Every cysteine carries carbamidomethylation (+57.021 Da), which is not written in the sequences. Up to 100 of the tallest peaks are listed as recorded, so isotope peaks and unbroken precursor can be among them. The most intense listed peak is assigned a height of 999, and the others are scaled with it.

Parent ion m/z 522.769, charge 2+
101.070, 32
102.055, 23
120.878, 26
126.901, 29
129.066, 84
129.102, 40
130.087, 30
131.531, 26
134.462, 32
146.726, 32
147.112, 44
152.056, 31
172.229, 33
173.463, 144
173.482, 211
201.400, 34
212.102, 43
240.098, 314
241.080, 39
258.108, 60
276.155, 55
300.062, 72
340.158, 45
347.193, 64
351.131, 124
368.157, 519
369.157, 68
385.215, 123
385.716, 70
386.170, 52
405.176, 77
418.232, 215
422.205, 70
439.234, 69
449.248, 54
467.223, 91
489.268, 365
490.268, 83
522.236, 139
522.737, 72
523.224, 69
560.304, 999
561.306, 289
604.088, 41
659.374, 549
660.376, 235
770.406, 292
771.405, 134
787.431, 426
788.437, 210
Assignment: EQQVAAAAEK
Match confidence: near certain
Not ruled out: none
Molecular formula: C43H73N13O17 | Intensity explained: 78% | Bonds covered: 8 of 9 | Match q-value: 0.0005 | Precursor neutral mass: 1043.523 Da
Fragment ions:
560.304: y6
659.374: y7
368.157: b3-H2O
787.431: y8
489.268: y5
240.098: b2-H2O
770.406: y8-NH3
561.306: y6 M+1
660.376: y7 M+1
418.232: y4
788.437: y8 M+1
771.405: y8-NH3 M+1
385.215: y8-H2O²⁺
467.223: b4-H2O
490.268: y5 M+1
385.716: y8-H2O²⁺ M+1
369.157: b3-H2O M+1
347.193: y3
258.108: b2
276.155: y2
449.248: y9-H2O²⁺
386.170: b3
147.112: y1
129.102: y1-H2O
241.080: b2-NH3
101.070: immonium Q
130.087: y1-NH3
102.055: a1

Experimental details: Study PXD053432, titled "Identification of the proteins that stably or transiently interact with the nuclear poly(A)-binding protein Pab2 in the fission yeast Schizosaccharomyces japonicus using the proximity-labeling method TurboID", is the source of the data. Biological source: Schizosaccharomyces japonicus. Sample conditions: material: vegetative cells; genotype: parental strain (untagged); treatment: no bait (parental control); extract: streptavidin enrichment of biotinylated proteins. Proteins were cut into peptides with trypsin. Measured on Orbitrap Fusion (HCD).